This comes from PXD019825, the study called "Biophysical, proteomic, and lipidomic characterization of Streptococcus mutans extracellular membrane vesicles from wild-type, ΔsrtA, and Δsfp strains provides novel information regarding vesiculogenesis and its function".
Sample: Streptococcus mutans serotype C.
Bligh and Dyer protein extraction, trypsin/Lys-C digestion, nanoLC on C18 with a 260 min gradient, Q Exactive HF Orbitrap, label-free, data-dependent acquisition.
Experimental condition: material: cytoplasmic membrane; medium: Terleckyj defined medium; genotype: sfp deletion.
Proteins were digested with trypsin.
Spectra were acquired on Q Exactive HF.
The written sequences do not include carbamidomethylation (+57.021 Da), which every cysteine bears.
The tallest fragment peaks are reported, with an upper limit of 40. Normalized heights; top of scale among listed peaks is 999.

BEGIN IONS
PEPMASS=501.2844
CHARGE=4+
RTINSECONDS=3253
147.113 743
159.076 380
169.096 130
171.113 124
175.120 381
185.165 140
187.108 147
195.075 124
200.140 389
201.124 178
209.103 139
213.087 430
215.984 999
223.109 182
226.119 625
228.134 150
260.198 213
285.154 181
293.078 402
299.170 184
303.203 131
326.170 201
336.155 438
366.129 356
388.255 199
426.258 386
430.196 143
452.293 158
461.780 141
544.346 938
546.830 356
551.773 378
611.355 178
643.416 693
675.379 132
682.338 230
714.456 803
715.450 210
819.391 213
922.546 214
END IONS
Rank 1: NPDLVNKEAVAHAVGVGAIK - 99%
Chemical formula: C88H148N26O27; Calculated monoisotopic mass: 2001.1007 Da; Error: +3.9 ppm; Order not fixed by the main ion series: N1-K7, A9-V10, G15-V16, G17-A18
Marked peaks: 147.113 y1, 195.075 b2-17, 228.134 internal AVG, 260.198 y2, 285.154 internal GVGA, 326.170 internal PDL, 388.255 y4, 426.258 y9(2+), 461.780 y10(2+), 544.346 y6, 546.830 y12(2+), 611.355 y13(2+), 643.416 y7, 714.456 y8, 922.546 y10